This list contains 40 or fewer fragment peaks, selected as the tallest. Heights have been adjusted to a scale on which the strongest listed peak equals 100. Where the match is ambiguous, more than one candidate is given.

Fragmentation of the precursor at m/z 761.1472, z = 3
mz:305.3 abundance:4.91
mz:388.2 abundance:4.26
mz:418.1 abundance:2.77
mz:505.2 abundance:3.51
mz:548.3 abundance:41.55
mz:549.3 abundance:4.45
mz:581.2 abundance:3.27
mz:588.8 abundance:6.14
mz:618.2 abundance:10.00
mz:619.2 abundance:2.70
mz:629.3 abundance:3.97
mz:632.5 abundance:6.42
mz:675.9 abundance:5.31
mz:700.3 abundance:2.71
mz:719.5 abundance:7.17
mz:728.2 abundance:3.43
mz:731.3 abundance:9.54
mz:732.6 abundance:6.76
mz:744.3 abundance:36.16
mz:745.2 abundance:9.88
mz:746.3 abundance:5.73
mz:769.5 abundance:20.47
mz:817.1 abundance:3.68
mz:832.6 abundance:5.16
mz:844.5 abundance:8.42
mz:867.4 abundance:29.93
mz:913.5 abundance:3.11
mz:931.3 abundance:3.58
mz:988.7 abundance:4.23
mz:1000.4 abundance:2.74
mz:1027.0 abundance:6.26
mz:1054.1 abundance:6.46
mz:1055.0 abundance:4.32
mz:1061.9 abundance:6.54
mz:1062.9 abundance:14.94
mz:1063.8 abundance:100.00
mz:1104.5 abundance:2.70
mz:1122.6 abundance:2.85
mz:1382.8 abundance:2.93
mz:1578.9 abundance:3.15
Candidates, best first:
1) (+304.21)-AEILLSSSK(+304.21)PVPK(+304.21) (very strong)
PTMs: a TMTpro tag on the N-terminus, a TMTpro tag on K9 and a TMTpro tag on K13
Calculated monoisotopic mass: 2280.4239 Da
Error: -1.8 ppm
Matched intensity: 53%
Bond coverage: 9 of 12
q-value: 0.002
Protein match: Nexilin (NEXN, Q0ZGT2)
Species: Homo sapiens
Neutral mass: 2280.420 Da
Order taken from the database: A1-E2, P10-V11, P12-K13
Peaks accounted for: 548.3 -> y2, 744.3 -> y4, 867.4 -> b11 2+, 769.5 -> b9 2+, 618.2 -> b3, 745.2 -> y4 isotope, 731.3 -> b4, 844.5 -> b5, 719.5 -> y8 2+, 632.5 -> y6 2+, 588.8 -> y5 2+, 675.9 -> y7 2+, 832.6 -> y10 2+, 549.3 -> y2 isotope, 629.3 -> y3-H2O, 931.3 -> b6, 505.2 -> b2, 913.5 -> b6-H2O, 619.2 -> b3 isotope

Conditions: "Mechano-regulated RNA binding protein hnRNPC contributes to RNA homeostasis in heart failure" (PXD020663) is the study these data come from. The sample was sourced from Homo sapiens. The study asks how extracellular matrix remodelling in heart failure changes the RNA-binding protein hnRNPC, its localisation to the sarcomeric Z-disk, and alternative splicing. The proteomics part uses hnRNPC immunoprecipitation and TMT-labelled quantitative proteomics. FASP tryptic digestion, TMTpro 16-plex or TMT 10-plex labelling, basic reversed-phase prefractionation into 10 concatenated fractions, nanoLC on C18 Orbitrap Fusion Lumos, data-dependent SPS-MS3 reporter quantitation. enzyme=trypsin. Instrument = Orbitrap Fusion Lumos; fragmentation = CID. MS2 resolution: low (0.5 m/z tolerance).